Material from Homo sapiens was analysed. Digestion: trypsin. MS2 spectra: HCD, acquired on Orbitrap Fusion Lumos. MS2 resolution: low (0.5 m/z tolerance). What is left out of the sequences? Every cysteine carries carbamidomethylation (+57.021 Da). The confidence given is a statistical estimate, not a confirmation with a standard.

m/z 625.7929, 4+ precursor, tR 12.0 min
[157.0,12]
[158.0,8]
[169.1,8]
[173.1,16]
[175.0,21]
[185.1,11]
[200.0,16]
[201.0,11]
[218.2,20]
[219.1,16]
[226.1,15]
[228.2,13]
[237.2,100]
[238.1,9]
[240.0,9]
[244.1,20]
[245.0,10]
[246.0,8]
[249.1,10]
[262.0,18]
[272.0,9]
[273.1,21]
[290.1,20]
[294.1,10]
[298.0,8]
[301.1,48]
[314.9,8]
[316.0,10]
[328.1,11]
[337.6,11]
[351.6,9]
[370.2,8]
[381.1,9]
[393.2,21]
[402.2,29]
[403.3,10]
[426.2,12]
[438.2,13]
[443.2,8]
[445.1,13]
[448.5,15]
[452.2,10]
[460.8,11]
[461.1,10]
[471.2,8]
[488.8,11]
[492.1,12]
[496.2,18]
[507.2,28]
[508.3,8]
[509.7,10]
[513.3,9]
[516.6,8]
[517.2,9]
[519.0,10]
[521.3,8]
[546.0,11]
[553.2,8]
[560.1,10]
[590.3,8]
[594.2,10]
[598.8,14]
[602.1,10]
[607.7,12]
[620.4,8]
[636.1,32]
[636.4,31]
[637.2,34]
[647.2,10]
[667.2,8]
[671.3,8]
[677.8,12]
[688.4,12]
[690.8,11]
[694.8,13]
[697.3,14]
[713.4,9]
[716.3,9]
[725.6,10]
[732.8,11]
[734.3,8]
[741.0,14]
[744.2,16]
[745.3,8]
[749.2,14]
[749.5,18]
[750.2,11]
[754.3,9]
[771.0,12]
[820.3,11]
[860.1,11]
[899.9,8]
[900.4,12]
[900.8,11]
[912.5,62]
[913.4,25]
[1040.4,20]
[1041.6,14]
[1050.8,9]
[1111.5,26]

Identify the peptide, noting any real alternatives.
TYHYHCGVQDKAKYIENMSR
Confidence: very strong

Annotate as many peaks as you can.
237.2 (a2); 912.5 (y7); 636.1 (y5); 402.2 (b3); 507.2 (y4); 1111.5 (y9); 913.4 (y7 M+1); 175.0 (y1); 393.2 (y3); 244.1 (y2-18); 1040.4 (y8); 262.0 (y2); 749.5 (y6); 1041.6 (y8 M+1); 677.8 (y11(2+)); 509.7 (b8(2+)); 403.3 (b3 M+1); 899.9 (y15(2+)); 620.4 (y10(2+)); 508.3 (y4 M+1)

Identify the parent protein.
PHD finger protein 6 (PHF6, Q8IWS0), residues 300 to 319.